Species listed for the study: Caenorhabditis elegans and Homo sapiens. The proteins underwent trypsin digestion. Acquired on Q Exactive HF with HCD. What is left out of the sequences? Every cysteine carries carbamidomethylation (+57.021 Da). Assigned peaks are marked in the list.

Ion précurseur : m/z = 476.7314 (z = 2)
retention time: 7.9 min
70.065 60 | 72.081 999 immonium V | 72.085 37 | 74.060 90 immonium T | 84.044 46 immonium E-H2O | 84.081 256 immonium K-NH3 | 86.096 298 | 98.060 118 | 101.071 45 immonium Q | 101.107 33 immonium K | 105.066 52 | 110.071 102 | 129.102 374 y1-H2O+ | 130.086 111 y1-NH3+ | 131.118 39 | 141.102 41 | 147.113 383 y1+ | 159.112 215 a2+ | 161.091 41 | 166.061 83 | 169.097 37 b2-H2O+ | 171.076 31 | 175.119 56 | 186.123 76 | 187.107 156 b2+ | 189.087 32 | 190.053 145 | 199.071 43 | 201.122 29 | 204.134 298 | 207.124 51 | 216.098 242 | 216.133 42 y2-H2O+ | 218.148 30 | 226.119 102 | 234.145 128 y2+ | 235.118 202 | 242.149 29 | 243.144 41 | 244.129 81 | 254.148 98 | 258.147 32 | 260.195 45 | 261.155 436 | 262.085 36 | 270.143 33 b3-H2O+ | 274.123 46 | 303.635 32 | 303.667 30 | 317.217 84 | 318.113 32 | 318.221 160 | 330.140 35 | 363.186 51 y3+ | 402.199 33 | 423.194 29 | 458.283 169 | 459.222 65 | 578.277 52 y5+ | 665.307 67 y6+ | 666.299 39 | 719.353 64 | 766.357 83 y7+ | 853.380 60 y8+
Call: VSTSSQESK
Estimated confidence: 99%
Alternative assignments: none
Modified residues: none
Chemical formula: C37H65N11O18
Calculated mass: 951.4509 Da
Mass error: -2.8 ppm
Backbone bonds with an ion: 7 of 8
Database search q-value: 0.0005
From protein: Zinc finger CCCH domain-containing protein 14 (ZC3H14, Q6PJT7)
Residues: 131-139
Protein's organism: Homo sapiens
Neutral mass: 951.448 Da